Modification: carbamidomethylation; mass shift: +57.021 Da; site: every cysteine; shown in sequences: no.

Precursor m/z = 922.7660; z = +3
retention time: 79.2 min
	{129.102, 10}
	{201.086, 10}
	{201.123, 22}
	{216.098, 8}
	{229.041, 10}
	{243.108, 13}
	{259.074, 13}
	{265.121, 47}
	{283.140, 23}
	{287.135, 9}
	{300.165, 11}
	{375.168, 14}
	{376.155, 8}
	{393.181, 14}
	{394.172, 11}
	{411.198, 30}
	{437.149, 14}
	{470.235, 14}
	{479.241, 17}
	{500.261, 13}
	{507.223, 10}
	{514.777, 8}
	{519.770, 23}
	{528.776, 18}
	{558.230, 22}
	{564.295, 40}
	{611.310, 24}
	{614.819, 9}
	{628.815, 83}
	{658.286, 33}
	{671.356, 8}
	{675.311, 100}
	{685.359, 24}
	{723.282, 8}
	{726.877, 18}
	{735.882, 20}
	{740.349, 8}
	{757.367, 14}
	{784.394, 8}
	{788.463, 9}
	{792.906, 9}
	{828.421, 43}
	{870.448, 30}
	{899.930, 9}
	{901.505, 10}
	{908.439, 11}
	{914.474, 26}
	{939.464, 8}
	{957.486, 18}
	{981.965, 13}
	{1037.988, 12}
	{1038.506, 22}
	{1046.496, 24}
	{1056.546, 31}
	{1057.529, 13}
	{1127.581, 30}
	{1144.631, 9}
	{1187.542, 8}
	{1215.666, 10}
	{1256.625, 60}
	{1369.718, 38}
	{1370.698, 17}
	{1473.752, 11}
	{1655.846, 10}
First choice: KAYHEQLSVAEITNACFEPANQM[+15.9949]V (0.99)
Precursor mass error: -1.0 ppm
Explained intensity: 82%
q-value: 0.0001
Neutral mass: 2765.276 Da
Fragment ions: 675.311 is y6, 628.815 is b11++, 1256.625 is b11, 265.121 is y2, 828.421 is b15++, 564.295 is b10++, 1369.718 is b12, 658.286 is y6-NH3, 1056.546 is b9, 411.198 is PANQ internal, 870.448 is b7, 1127.581 is b10, 685.359 is b12++, 611.310 is y6-CH4SO, 1046.496 is b18++, 519.770 is b9-H2O++, 283.140 is PAN internal, 558.230 is YHEQ internal, 201.123 is y2-CH4SO, 735.882 is b13++, 957.486 is b8, 528.776 is b9++, 726.877 is b13-H2O++, 479.241 is b8++, 393.181 is y3, 757.367 is b6, 437.149 is CFE internal, 375.168 is y3-H2O, 470.235 is b8-H2O++, 243.108 is NQ internal, 981.965 is b17++, 500.261 is b4, 1037.988 is b18-NH3++, 908.439 is b16++, 507.223 is y4, 1655.846 is b15, 201.086 is AE internal, 287.135 is TNA internal, 899.930 is b16-NH3++, 792.906 is b14++, 939.464 is b8-H2O, 376.155 is y3-NH3, 216.098 is TN internal, 784.394 is b14-NH3++

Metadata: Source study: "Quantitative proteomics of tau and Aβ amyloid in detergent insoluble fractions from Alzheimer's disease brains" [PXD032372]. The biological material was derived from Homo sapiens. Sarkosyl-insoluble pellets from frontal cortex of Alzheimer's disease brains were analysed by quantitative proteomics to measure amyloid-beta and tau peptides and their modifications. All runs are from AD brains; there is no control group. The sample: material: frontal cortex; clinical group: Alzheimer's disease. Protease used: Lys-N. Instrument: Orbitrap Eclipse, HCD.